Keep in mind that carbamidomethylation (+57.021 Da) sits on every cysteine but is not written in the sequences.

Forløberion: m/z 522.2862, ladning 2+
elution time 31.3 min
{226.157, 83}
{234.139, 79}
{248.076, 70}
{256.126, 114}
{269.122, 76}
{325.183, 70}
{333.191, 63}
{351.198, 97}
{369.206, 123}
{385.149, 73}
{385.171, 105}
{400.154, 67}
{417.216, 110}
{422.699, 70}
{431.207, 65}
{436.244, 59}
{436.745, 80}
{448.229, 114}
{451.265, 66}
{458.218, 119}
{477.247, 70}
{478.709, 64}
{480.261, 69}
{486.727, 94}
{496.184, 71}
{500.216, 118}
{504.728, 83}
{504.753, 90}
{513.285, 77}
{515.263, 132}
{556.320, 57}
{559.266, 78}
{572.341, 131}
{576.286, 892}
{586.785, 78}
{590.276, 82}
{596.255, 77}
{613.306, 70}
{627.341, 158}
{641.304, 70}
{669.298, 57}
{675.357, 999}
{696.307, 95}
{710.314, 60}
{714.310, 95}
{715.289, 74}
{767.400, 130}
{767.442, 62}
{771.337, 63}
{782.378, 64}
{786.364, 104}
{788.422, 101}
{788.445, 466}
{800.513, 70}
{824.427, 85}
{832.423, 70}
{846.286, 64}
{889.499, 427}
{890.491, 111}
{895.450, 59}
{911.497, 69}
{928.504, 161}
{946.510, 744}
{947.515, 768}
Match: PGTLVQCLR, 0.99
PTMs: only the fixed ones; Monoisotopic mass: 1042.5593 Da; Error: -1.4 ppm; Intensity explained: 57%; Bonds covered: 6 of 8; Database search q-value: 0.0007; Taxon: Homo sapiens
Peak assignments: 448.229 y3, 576.286 y4, 675.357 y5, 788.445 y6, 889.499 y7, 946.510 y8, 256.126 b3, 369.206 b4, 431.207 y3-NH3, 559.266 y4-NH3, 436.244 y7-H2O^2, 436.745 y7-NH3^2, 928.504 y8-H2O, 351.198 b4-H2O, 513.285 p-H2O^2, 947.515 y8 M+1

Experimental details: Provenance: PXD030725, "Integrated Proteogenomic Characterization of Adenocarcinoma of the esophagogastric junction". The sample derives from Homo sapiens. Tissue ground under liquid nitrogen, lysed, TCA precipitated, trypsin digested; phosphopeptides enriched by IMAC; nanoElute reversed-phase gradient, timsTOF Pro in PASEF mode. Digestion protease: trypsin.